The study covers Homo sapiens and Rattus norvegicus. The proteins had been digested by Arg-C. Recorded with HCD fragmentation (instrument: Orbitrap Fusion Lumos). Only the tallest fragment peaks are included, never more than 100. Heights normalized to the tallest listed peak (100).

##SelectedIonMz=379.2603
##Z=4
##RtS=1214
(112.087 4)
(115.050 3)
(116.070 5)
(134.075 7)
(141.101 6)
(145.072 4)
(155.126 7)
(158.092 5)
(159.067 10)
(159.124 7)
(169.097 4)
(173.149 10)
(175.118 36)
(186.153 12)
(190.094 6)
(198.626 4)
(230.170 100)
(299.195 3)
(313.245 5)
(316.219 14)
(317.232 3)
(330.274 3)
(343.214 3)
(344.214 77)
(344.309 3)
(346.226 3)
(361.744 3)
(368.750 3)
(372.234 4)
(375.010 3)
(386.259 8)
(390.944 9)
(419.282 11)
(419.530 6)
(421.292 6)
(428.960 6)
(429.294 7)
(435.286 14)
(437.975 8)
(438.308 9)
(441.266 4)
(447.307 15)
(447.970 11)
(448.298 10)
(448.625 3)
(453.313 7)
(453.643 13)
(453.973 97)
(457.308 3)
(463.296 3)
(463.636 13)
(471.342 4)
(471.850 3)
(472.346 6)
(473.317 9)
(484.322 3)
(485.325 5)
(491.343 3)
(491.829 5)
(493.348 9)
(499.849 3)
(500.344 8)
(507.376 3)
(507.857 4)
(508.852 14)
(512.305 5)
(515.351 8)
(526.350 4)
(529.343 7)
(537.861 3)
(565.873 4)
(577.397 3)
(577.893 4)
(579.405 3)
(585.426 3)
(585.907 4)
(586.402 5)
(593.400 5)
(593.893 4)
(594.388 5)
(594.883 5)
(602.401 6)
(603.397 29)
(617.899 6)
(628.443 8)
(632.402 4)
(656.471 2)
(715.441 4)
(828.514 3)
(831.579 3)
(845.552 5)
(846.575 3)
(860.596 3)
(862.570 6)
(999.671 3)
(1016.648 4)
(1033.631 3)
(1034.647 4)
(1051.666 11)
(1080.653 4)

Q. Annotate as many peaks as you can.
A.
175.12	y1
585.91	y6^2
390.94	y6^3
344.21	b1
441.27	b2
512.31	b3
435.29	b4^2
491.83	b5^2
447.31	b6^3
158.09	y1-NH3
515.35	y2-NH3
628.44	y3-NH3
493.35	y4-NH3^2
577.40	y6-NH3^2
316.22	a1
375.01	p-NH3^4
112.09	Imm-R-NH3
230.17	cleaved tag

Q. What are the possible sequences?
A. [+229.1629]-NPAK[+229.1629]LK[+229.1629]R
Reliability: 0.99

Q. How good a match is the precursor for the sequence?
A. From the calculated m/z, 379.2591, an error of +3.2 ppm follows.